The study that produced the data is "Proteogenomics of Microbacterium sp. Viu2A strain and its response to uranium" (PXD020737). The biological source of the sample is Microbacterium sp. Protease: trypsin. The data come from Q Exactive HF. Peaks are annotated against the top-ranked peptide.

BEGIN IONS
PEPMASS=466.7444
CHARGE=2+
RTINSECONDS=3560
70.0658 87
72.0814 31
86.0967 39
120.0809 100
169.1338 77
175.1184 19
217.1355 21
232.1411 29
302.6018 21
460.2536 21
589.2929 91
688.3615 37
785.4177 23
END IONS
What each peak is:
- imm. P, 70.0658
- imm. V, 72.0814
- imm. L/I, 86.0967
- imm. F, 120.0809
- y1, 175.1184
- a2, 217.1355
- y2, 232.1411
- y4, 460.2536
- y5, 589.2929
- y6, 688.3615
- y7, 785.4177
Peptide call: FPVEIDGR
Match probability: 0.99
Mods: none; Mass error: -2.2 ppm; Share of listed intensity explained: 84%; Backbone bonds with an ion: 6 of 7; Order not fixed by the main ion series: I5-D6